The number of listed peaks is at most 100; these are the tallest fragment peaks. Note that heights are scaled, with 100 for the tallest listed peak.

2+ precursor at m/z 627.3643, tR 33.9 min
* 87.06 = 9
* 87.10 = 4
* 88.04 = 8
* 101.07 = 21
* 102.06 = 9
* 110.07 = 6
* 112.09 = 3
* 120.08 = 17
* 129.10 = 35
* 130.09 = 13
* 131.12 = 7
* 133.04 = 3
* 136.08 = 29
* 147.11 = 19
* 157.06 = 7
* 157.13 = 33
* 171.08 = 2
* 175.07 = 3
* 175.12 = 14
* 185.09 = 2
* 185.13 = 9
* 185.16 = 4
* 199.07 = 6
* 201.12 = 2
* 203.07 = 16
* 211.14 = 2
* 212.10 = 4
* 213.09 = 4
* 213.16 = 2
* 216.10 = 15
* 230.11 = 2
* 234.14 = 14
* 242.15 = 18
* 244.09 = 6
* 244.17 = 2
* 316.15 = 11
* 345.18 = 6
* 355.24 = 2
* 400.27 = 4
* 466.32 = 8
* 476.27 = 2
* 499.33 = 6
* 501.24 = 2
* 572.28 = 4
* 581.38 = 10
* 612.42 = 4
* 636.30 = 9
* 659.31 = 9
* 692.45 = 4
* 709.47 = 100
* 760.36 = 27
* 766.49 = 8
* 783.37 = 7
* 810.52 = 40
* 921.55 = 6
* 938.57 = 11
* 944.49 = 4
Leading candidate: SDLQTPLVRPK, secure
PTMs: none | Molecular formula: C55H96N16O17 | Theoretical neutral mass: 1252.7139 Da | Precursor error: +0.1 ppm | Share of listed intensity explained: 50% | Bond coverage: 9 of 10 | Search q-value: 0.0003 | Protein: Delta(24)-sterol reductase (DIM, Q39085) | Protein positions: 2-12 | Measured neutral mass: 1252.714 Da | Residues whose order the peaks leave open: S1-D2
Fragment annotation: {"y6": 709.47, "y7": 810.52, "y1-H2O": 129.10, "immonium Q": 101.07, "y1": 147.11, "b2": 203.07, "y1-NH3": 130.09, "b3": 316.15, "y8": 938.57, "immonium D": 88.04, "internal PLVR": 466.32, "y8-NH3": 921.55, "y4": 499.33, "y3": 400.27, "y5": 612.42, "a2": 175.07, "immonium R-NH3": 112.09, "y6++": 355.24, "y2": 244.17}

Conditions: The sample derives from Arabidopsis thaliana. Conditions of this sample: strain: Col-0; material: roots; treatment: naphthyl acetic acid; dose: 5 µM; time: 3 days after treatment (17 days growth); medium: 0.3x Murashige and Skoog, 1% sucrose, liquid; extract: anti-GFP co-immunoprecipitation of crosslinked microsomes. Digest: trypsin. The experiment used Q Exactive as its mass spectrometer.